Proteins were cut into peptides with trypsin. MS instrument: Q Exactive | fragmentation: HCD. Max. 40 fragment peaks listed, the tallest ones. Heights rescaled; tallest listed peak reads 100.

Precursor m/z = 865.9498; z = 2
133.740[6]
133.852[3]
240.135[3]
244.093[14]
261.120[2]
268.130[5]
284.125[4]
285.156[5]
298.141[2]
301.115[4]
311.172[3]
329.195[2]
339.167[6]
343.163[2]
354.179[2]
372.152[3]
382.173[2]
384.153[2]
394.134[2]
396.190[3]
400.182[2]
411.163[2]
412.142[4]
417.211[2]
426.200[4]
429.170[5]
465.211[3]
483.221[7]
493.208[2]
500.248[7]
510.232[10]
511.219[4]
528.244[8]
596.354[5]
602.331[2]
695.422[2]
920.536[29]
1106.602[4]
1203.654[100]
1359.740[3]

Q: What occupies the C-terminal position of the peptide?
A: That is arginine (R).

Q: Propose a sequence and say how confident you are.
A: AGDQGVPGEPGAVGPLGPR
Reliability: very high, 99%
Competing matches: none

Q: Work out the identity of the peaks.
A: 329.195 (y3); 596.354 (y6); 695.422 (y7); 920.536 (y10); 1106.602 (y12); 1203.654 (y13); 602.331 (y13^2); 1359.740 (y15); 244.093 (b3); 372.152 (b4); 429.170 (b5); 528.244 (b6); 411.163 (b5-H2O); 510.232 (b6-H2O); 511.219 (b6-NH3); 500.248 (a6); 284.125 (internal PGE); 285.156 (internal QGV); 301.115 (internal GDQ); 311.172 (internal GVPG); 400.182 (internal DQGV)

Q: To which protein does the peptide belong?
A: Collagen alpha-2(V) chain (Col5a2, Q3U962), residues 690 to 708.